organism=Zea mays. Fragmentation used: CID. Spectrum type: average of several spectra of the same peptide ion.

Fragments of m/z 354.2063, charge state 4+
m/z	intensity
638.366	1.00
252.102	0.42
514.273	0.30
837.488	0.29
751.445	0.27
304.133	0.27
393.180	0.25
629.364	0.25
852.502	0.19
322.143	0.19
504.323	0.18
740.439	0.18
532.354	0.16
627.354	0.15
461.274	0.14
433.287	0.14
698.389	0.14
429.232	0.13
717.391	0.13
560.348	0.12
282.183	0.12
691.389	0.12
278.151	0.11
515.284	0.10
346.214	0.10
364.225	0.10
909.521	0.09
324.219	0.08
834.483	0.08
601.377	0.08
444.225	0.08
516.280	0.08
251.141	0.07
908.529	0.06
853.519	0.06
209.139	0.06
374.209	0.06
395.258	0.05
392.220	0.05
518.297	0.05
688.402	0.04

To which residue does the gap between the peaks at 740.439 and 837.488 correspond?
The gap comes to 97.049. The residue that fits is proline (P), residue mass 97.053.

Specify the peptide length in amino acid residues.
13 residues in total.

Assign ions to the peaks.
- y2 +MK, 278.151
- y4 +HV, 514.273
- y5 +I, 627.354
- y6 +L, 740.439
- y7 +P, 837.488
- y8 +A, 908.529
- y4 13C, 515.284

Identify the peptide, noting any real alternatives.
ALSPHAPLIHVMK (prob. 99%)

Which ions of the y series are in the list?
y2, y4, y5, y6, y7 and y8.

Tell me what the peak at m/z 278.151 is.
Ion y2 is the peak at m/z 278.151: the last 2 residues (MK), charge 1+.